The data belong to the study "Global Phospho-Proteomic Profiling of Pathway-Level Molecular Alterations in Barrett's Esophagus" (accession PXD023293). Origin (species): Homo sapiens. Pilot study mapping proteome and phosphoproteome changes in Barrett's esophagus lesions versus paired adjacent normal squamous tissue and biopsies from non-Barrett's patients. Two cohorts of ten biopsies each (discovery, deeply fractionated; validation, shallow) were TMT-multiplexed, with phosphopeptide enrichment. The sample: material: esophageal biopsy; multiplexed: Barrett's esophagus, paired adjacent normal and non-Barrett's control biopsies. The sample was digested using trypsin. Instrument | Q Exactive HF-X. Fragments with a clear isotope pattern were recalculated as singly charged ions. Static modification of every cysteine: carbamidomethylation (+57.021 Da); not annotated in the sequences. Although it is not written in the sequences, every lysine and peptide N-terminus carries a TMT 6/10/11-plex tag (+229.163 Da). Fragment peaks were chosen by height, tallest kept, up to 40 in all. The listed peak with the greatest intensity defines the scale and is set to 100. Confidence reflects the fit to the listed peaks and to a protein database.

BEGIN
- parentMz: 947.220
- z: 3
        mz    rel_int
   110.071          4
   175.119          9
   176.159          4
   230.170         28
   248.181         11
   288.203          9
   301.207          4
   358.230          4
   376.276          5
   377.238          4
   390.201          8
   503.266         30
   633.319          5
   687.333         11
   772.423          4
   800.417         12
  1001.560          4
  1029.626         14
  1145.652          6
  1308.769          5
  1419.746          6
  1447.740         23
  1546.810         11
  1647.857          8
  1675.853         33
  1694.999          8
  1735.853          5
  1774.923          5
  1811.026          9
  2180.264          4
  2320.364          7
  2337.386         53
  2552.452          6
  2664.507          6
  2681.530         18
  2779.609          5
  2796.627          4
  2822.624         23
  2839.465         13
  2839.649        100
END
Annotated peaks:
m/z 175.119: y1 +R
m/z 288.203: y2 +I
m/z 1029.626: y7
m/z 1694.999: y14
m/z 2337.386: y19
m/z 301.207: b1 +A
m/z 503.266: b3 +SD
m/z 1145.652: b8
m/z 1811.026: b15
m/z 2552.452: b20
m/z 2320.364: y19-NH3
m/z 2839.649: prec
m/z 230.170: cleaved tag
Proposed sequence: ASDPILYRPVAVALDTKGPEIR (prob. 90%)
Mods: only the fixed ones
Chemical formula: C123[13C]8H217N31[15N]2O36
Monoisotopic mass: 2838.6373 Da
Cleavages seen: 6 of 21
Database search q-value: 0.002
Source protein: Pyruvate kinase PKM (PKM, P14618)
Neutral mass: 2838.638 Da
Peptide ends: one end was not made by the enzyme
Stretches of unproven order: S2-D3, P4-R8, P9-D15, T16-E20